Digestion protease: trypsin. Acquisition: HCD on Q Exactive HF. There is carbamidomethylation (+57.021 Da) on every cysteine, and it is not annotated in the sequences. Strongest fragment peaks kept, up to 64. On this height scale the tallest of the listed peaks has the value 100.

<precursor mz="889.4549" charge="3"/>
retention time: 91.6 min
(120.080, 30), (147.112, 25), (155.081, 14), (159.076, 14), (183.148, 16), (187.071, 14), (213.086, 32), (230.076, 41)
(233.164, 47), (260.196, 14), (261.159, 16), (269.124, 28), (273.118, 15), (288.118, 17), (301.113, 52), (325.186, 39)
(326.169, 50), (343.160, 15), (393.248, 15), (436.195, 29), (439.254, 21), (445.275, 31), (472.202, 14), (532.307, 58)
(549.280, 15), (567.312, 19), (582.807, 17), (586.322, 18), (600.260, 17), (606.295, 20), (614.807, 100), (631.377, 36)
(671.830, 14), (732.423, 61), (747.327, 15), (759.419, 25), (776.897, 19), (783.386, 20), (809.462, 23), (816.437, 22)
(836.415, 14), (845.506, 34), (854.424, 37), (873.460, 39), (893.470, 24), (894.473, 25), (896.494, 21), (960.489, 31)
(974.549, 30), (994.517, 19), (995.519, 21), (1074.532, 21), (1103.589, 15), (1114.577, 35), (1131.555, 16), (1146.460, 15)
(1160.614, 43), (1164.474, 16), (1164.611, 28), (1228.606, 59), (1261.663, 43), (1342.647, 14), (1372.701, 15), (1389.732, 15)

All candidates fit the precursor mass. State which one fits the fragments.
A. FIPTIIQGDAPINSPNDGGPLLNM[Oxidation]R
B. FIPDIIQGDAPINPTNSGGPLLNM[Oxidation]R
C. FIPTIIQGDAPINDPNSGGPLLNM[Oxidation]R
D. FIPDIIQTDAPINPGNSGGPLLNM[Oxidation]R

Best fit: D

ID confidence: 99%
Matched peaks:
m/z 436.195: y3 +NM[Oxidation]R
m/z 549.280: y4 +L
m/z 759.419: y6 +PL
m/z 816.437: y7 +G
m/z 873.460: y8 +G
m/z 960.489: y9 +S
m/z 1074.532: y10 +N
m/z 1131.555: y11 +G
m/z 1228.606: y12 +P
m/z 614.807: y12 2+
m/z 1342.647: y13 +N
m/z 671.830: y13 2+
m/z 776.897: y15 2+ +PI
m/z 261.159: b2 +FI
m/z 586.322: b5 +PDI
m/z 1114.577: b10
m/z 809.462: y8-CH4SO
m/z 896.494: y9-CH4SO
m/z 1164.611: y12-CH4SO
m/z 582.807: y12-CH4SO 2+
m/z 606.295: y12-NH3 2+
m/z 233.164: a2
m/z 269.124: internal NPG
m/z 288.118: internal TDA
m/z 325.186: internal PIN
m/z 326.169: internal IPD
m/z 439.254: internal IPDI
m/z 567.312: internal PDIIQ
m/z 120.080: immonium F